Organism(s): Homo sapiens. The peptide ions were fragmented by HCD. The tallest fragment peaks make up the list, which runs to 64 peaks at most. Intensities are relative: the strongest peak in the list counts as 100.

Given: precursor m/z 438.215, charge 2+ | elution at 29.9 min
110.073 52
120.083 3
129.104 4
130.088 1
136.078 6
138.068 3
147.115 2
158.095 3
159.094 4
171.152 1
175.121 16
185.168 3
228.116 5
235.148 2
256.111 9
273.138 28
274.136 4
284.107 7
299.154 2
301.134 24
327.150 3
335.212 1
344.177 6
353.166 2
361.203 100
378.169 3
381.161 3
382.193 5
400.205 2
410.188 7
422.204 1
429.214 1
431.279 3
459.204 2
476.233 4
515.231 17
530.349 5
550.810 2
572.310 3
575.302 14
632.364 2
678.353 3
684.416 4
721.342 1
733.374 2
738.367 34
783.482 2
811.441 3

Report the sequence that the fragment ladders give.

The precursor, m/z 438.215 with charge state 2+, has neutral mass 874.415 Da.

Series: y; read from: C-terminus; start: water plus a proton (19.018):
y1 175.121: +156.103 = R
y2 361.203: +186.082 = W
y3 476.233: +115.030 = D
y4 575.302: +99.069 = V
y5 738.367: +163.065 = Y
The gap from the last y ion to the whole peptide (MH+) is 137.06, which corresponds to H

The b ladder begins at 1.007 (a proton) and is read from the N-terminus:
b2 301.134: +300.127 = maybe H + Y, or N + W; order not shown
b3 400.205: +99.071 = V
b4 515.231: +115.026 = D
The gap from the last b ion to the whole peptide (MH+, less water) is 342.18, which corresponds to maybe R + W; order not shown

HYVDWR is the matched peptide, and its calculated mass is 874.409 Da.

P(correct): 0.99
Fragment matches: 361.203 y2, 110.073 Imm-H, 738.367 y5, 273.138 a2, 301.134 b2, 515.231 b4, 175.121 y1, 575.302 y4, 136.078 Imm-Y, 344.177 y2-17, 382.193 b3-18, 159.094 Imm-W, 476.233 y3, 158.095 y1-17, 378.169 int YVD, 400.205 b3, 459.204 y3-17, 721.342 y5-17, 429.214 precursor-18^2